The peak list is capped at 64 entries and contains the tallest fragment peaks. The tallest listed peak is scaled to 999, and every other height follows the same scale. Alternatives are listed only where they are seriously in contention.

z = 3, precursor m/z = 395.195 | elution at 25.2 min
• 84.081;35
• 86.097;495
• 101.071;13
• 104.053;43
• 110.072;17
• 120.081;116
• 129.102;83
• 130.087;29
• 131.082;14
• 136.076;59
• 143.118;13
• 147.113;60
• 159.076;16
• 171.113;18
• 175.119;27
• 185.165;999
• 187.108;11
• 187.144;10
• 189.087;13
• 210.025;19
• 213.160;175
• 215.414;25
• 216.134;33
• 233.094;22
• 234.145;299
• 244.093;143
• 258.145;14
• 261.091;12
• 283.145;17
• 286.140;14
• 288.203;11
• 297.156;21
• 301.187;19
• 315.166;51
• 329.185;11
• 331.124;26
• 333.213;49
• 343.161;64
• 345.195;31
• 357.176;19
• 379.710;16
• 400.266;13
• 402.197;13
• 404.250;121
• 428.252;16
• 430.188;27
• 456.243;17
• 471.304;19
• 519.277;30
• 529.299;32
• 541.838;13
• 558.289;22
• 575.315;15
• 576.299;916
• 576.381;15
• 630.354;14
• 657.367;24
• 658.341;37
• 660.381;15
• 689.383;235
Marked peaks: y1 147.11, y3 400.27, y4 471.30, y6 657.37, y6++ 329.19, y7++ 379.71, y1-H2O 129.10, y1-NH3 130.09, a2 283.15, K-NH3 immonium 84.08, F immonium 120.08, Y immonium 136.08
Candidates:
#1 FYDTGEAPRK: probable
Bonds covered: 5 of 9
Protein: Nucleolar protein 56 (Esi_0102_0080, D7FGY0)
Protein positions: 410-419
Protein's organism: Ectocarpus siliculosus
Measured neutral mass: 1182.563 Da
Likely also present: VIGDAVSK (2+), giving b2 213.16, y2 234.15, y3 333.21, y4 404.25, b5 456.24, y5 519.28, y6 576.30, y7 689.38

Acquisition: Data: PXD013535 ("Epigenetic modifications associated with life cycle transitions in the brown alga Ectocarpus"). Sample species: Ectocarpus siliculosus. For digestion, trypsin was used. Instrument: Q Exactive HF-X, HCD.